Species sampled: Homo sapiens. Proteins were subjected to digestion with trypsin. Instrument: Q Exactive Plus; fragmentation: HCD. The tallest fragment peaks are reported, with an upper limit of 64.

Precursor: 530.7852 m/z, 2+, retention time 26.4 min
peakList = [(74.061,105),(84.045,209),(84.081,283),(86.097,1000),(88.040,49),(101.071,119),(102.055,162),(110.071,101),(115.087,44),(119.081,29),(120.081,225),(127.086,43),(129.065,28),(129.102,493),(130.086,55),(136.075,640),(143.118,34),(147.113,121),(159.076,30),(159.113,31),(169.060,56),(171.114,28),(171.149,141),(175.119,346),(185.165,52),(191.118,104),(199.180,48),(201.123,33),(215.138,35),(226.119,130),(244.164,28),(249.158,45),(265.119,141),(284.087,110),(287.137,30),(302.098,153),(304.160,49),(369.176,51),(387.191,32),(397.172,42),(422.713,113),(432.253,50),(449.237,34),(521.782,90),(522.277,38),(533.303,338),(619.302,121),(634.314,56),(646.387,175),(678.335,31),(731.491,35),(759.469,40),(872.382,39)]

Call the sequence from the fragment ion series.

The precursor, m/z 530.7852 with charge state 2+, has neutral mass 1059.556 Da.

The y ions, taken from the C-terminus, build up from water plus a proton (19.018):
y1 175.119: +156.101 = R
y2 304.160: +129.041 = E
y3 432.253: +128.093 = K
y4 533.303: +101.050 = T
y5 646.387: +113.084 = L/I
y6 759.469: +113.082 = L/I
From the last y ion to the intact peptide (MH+): 301.09 = possibly D + W (order not shown)

From these steps alone: [gap 301.09]LLTKER. L is written for L/I.

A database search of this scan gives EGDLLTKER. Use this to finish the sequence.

EGD weighs 301.091, for the gap of 301.09.
The whole peptide comes to 1059.556 Da, against 1059.556 measured.

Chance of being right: 0.99
Peak identities:
74.061 → T immonium
84.045 → E-H2O immonium
84.081 → K-NH3 immonium
86.097 → L/I immonium
88.040 → D immonium
102.055 → a1
159.076 → a2
169.060 → b2-H2O
175.119 → y1
215.138 → internal-LT
284.087 → b3-H2O
287.137 → y2-NH3
302.098 → b3
304.160 → y2
397.172 → b4-H2O
432.253 → y3
521.782 → p-H2O^2
522.277 → p-NH3^2
533.303 → y4
646.387 → y5
759.469 → y6